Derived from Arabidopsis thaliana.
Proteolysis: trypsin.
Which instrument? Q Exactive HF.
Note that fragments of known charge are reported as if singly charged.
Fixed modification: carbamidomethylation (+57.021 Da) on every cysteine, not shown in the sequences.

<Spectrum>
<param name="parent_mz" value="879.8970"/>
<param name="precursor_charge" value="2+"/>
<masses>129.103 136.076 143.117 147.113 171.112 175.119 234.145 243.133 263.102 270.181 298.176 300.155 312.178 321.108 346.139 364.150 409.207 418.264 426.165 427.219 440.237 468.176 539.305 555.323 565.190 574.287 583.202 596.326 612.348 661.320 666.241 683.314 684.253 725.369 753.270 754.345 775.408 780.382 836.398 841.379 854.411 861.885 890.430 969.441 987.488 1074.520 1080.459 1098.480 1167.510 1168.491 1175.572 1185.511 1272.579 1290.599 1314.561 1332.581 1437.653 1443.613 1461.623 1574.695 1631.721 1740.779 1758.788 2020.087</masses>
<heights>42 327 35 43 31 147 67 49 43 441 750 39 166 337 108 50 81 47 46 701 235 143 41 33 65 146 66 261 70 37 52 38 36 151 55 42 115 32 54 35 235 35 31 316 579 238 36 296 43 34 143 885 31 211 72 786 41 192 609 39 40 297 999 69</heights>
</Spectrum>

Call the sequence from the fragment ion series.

The precursor appears at m/z 879.8970 with charge 2+; its neutral mass is 1757.779 Da.

y ladder, starting at 19.018 for water plus a proton, read from the C-terminus:
y1 175.119: +156.101 = R
y2 312.178: +137.059 = H
y3 440.237: +128.059 = Q
y4 539.305: +99.068 = V
y5 596.326: +57.021 = G
y6 725.369: +129.043 = E
y7 854.411: +129.042 = E
y8 969.441: +115.030 = D
y9 1098.480: +129.039 = E
y10 1185.511: +87.031 = S
y11 1332.581: +147.070 = F
y12 1461.623: +129.042 = E
y13 1574.695: +113.072 = L/I
y14 1631.721: +57.026 = G
Difference between MH+ and the last y ion: 127.07 = V with the terminal +27.99

From a start of one proton (1.007), the b ions read from the N-terminal end:
b ion 298.176: +297.169 = unidentified residues
b ion 427.219: +129.043 = E
b ion 574.287: +147.068 = F
b ion 661.320: +87.033 = S

So the match is (+27.99)-VGIEFSEDEEGVQHR, and its mass works out to 1757.786 Da. The masses do not tell L from I, so that choice is not read from the ladders.

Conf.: probable
What each peak is: GI-CO internal = 143.117; GI internal = 171.112; y1 = 175.119; IE internal = 243.133; a3 = 270.181; b3 = 298.176; GIE internal = 300.155; y2 = 312.178; EFS-H2O internal = 346.139; EFS internal = 364.150; b4-H2O = 409.207; b4 = 427.219; y3 = 440.237; y4 = 539.305; b5 = 574.287; y5 = 596.326; b6 = 661.320; y6 = 725.369; y7-H2O = 836.398; y7 = 854.411; y8 = 969.441; y9 = 1098.480; y10-H2O = 1167.510; y10-NH3 = 1168.491; y10 = 1185.511; y11-H2O = 1314.561; y11 = 1332.581; y12-H2O = 1443.613; y12 = 1461.623; y13 = 1574.695; y14 = 1631.721; precursor = 1758.788